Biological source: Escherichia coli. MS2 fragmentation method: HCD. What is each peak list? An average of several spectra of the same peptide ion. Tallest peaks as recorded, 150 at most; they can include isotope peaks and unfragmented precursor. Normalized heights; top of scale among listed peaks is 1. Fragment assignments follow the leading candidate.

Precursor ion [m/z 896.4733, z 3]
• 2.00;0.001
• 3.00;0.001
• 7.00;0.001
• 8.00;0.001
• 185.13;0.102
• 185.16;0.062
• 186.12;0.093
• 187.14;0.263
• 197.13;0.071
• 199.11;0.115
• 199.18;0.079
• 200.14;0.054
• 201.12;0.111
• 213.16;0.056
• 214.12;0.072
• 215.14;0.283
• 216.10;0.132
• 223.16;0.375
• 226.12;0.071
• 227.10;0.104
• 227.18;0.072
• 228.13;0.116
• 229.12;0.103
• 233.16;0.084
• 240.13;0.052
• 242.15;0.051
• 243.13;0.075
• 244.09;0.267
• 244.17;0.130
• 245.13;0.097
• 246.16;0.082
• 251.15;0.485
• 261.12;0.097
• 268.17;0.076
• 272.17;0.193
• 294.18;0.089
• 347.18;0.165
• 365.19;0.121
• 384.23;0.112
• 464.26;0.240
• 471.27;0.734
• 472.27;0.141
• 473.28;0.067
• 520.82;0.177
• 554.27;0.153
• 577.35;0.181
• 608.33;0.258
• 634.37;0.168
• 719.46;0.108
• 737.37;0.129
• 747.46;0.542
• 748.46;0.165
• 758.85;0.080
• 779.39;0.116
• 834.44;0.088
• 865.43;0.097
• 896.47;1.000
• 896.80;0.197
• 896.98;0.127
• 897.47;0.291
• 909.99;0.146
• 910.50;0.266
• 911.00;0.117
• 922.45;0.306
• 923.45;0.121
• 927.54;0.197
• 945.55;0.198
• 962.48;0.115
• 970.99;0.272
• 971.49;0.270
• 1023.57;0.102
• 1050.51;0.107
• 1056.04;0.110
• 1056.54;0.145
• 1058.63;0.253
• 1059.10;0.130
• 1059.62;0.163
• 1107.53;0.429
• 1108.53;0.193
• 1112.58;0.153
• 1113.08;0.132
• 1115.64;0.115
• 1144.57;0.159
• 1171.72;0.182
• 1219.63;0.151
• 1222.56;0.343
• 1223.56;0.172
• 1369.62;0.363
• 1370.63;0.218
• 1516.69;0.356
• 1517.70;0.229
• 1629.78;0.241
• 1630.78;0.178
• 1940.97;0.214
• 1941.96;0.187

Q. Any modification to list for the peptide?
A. No reportable modification.

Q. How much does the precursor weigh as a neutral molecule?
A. Taking the proton mass 1.00728 off the m/z and then multiplying by 3 gives 2686.398 Da.

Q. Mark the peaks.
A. int VL-CO (185.16) | int NV-CO (186.12) | int TI-CO (187.14) | int TI-H2O (197.13) | int PT (199.11) | int IL-CO (199.18) | int LN-CO (200.14) | int VL (213.16) | int NV (214.12) | int TI (215.14) | a_2 (223.16) | int PQ (226.12) | int IL (227.18) | int LN (228.13) | y_2 (246.16) | b_2 (251.15) | int GLP (268.17) | b_3-H2O (347.18) | b_3 (365.19) | int NVLG (384.23) | b_4 (464.26) | y_4 (471.27) | y_4 isotope (472.27) | b_9 2+ (473.28) | b_10-H2O 2+ (520.82) | y_10 2+ (554.27) | b_5 (577.35) | y_5 (608.33) | b_6 (634.37) | a_7 (719.46) | y_6 (737.37) | b_7 (747.46) | b_7 isotope (748.46) | y_13 2+ (758.85) | y_7 (865.43) | p 3+ (896.47) | p 3+ isotope (896.80) | y_8 (922.45) | y_8 isotope (923.45) | b_9-H2O (927.54) | b_9 (945.55) | y_17 2+ (970.99) | y_17 2+ isotope (971.49) | y_9 (1050.51) | y_19 2+ (1056.04) | y_19 2+ isotope (1056.54) | b_10 (1058.63) | b_10 isotope (1059.62) | y_10 (1107.53) | y_10 isotope (1108.53) | y_20 2+ (1112.58) | y_20 2+ isotope (1113.08) | b_11 (1171.72) | y_11 (1222.56) | y_11 isotope (1223.56) | y_12 (1369.62) | y_12 isotope (1370.63) | y_13 (1516.69) | y_13 isotope (1517.70) | y_14 (1629.78) | y_14 isotope (1630.78) | y_17 (1940.97) | y_17 isotope (1941.96)

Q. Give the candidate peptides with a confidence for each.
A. HLNVLGLPTILFFDGQGQEHPQAR
How sure: confident, 99%